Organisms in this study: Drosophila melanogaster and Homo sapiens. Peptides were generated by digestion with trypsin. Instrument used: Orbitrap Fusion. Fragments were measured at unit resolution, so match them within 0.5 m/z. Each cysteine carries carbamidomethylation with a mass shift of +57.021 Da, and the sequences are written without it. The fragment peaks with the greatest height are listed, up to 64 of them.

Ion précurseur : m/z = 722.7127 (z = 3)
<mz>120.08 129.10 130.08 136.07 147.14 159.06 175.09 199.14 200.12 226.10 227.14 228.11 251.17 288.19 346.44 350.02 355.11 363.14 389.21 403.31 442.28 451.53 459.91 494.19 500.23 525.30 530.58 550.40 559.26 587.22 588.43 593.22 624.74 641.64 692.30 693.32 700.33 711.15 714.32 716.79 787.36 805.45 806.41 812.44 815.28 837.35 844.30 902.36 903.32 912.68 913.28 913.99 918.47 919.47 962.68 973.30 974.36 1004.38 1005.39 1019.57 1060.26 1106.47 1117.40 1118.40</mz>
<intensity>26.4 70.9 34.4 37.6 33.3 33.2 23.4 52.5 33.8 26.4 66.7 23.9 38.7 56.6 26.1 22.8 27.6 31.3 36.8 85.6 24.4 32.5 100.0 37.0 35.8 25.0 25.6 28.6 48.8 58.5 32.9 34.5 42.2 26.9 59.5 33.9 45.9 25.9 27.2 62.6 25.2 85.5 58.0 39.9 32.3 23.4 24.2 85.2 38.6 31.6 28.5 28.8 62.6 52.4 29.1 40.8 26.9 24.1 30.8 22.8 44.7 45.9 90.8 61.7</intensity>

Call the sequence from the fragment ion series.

The precursor is at m/z 722.7127, its charge is 3+, and its neutral mass is 2165.116 Da.

y ladder, read from the C-terminal end, beginning with water plus a proton (19.018):
y1 147.14: +128.12 = K/Q
y3 363.14: +216.00 = possibly D + T, or E + S (order not shown)
y4 500.23: +137.09 = H
y5 587.22: +86.99 = S
y6 700.33: +113.11 = L/I
y7 815.28: +114.95 = D
y8 902.36: +87.08 = S
y9 973.30: +70.94 = A
y10 1060.26: +86.96 = S
y11 1117.40: +57.14 = G
The gap from the last y ion to the whole peptide (MH+) is 1048.72, which corresponds to a gap of unknown composition

b series read N-terminus first; origin at a proton (1.007):
b ion 494.19: +493.18 = a gap of unknown composition
b ion 593.22: +99.03 = V
b ion 692.30: +99.08 = V
b ion 805.45: +113.15 = L/I
b ion 918.47: +113.02 = L/I
b ion 1106.47: +188.00 = possibly G + M, or S + T (order not shown)

Across the two ladders, b 918.47 to the complement of y 1117.40: 131.26 = M

These singly charged ions give only part of the sequence: <493.18>VVLLMGSASDLSH<216.00>(K/Q). Mass does not tell L from I, so L stands for either.

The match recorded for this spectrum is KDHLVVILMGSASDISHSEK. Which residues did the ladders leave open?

493.18: KDHL, 493.265 by calculation
216.00: SE, 216.075 by calculation
Calculated mass 2165.115 Da; observed 2165.116 Da.

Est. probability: 0.99
Fragment ions: {"459.91": "b8++", "1117.40": "y11", "403.31": "b7++", "805.45": "b7", "902.36": "y8", "129.10": "y1-H2O", "918.47": "b8", "716.79": "precursor-H2O+++", "1118.40": "y11 13C", "692.30": "b6", "587.22": "y5", "559.26": "y11++", "700.33": "y6", "1106.47": "b10", "1060.26": "y10", "624.74": "y12++", "973.30": "y9", "903.32": "y8 13C", "494.19": "b4", "500.23": "y4", "593.22": "b5", "693.32": "b6 13C", "147.14": "y1", "815.28": "y7", "363.14": "y3", "550.40": "y11-H2O++ or b16-H2O+++", "974.36": "y9 13C", "641.64": "y18+++", "226.10": "b2-H2O", "530.58": "y10++", "787.36": "y15++ or b7-H2O", "525.30": "b9++ or y15+++", "837.35": "y16++", "1019.57": "y19++"}